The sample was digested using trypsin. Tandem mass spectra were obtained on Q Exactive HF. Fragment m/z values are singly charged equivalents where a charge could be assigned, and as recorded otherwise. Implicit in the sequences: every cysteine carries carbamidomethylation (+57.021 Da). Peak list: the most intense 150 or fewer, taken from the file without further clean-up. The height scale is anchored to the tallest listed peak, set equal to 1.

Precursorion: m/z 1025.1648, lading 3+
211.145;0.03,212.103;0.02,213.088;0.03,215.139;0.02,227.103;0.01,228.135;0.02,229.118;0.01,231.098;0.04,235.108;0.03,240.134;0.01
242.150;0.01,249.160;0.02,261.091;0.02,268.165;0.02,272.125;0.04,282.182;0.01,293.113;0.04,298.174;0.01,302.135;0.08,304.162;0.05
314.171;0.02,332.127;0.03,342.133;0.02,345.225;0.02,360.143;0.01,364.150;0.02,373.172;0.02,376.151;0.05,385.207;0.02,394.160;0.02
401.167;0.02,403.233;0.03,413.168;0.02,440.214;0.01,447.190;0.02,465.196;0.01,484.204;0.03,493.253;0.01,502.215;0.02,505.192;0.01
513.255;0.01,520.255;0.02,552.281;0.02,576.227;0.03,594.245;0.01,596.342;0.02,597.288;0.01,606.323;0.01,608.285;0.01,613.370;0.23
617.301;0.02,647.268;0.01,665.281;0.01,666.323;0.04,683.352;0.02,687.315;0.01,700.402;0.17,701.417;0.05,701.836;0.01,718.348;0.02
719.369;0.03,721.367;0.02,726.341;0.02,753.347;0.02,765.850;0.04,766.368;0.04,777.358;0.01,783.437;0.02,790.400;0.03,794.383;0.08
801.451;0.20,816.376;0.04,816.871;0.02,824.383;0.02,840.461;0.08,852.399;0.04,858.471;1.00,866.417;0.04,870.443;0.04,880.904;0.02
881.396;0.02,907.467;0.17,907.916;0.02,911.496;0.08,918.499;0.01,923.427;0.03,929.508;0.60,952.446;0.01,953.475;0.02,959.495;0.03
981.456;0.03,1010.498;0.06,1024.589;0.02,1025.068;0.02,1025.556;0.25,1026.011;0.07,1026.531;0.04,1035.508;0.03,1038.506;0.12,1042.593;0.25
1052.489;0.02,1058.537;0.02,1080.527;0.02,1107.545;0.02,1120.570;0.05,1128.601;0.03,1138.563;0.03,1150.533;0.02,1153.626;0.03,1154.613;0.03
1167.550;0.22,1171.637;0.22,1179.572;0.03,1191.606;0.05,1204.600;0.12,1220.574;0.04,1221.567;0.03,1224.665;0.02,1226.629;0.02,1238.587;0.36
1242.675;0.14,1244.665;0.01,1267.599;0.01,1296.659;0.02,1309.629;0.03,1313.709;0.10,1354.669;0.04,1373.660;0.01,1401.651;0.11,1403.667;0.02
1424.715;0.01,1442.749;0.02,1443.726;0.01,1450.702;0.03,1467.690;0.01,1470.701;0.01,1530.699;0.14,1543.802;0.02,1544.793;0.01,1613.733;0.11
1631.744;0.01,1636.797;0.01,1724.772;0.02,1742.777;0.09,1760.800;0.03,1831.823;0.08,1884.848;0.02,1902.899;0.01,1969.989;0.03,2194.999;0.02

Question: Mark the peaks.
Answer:
y2 +ER 304.162
y3 +V 403.233
y5 +PL 613.370
y6 +S 700.402
y7 +T 801.451
y8 +G 858.471
y9 +A 929.508
y10 +L 1042.593
y11 +E 1171.637
y12 +A 1242.675
y13 +A 1313.709
y14 +E 1442.749
y15 +T 1543.802
y22 2+ 1204.600
b3 +SVD 302.135
b5 +IH 552.281
b6 +N 666.323
b7 +Q 794.383
b8 +I 907.467
b9 +M 1038.506
b10 +E 1167.550
b11 +A 1238.587
b12 +Y 1401.651
b13 +E 1530.699
b13 2+ 765.850
b14 +T 1631.744
b14 2+ 816.376
b15 +E 1760.800
b15 2+ 880.904
b16 +A 1831.823
y5-NH3 596.342
y7-H2O 783.437
y8-H2O 840.461
y9-H2O 911.496
y11-H2O 1153.626
y11-NH3 1154.613
y12-H2O 1224.665
b7-NH3 777.358
b10-NH3 1150.533
b11-H2O 1220.574
b14-H2O 1613.733
b15-H2O 1742.777
b17-H2O 1884.848
a12 1373.660
int. PL 211.145
int. ET-H2O 213.088
int. DI 229.118
int. ET 231.098
int. AY 235.108
int. QI 242.150
int. ME 261.091
int. EAA 272.125
int. YE 293.113
int. AEL 314.171
int. MEA 332.127
int. ETE-H2O 342.133
int. ETE 360.143
int. EAY 364.150
int. TEAA 373.172
int. YET-H2O 376.151
int. AAEL 385.207
int. YET 394.160
int. EAAE 401.167
int. AYET 465.196
int. IHNQ 493.253
b14 2+ isotope 816.871
b11-H2O isotope 1221.567
y15 isotope 1544.793

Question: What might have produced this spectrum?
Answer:
1. SVDIHNQIMEAYETEAAELAGTSPLVER, very high, 99%

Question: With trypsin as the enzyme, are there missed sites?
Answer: Missed sites: 0.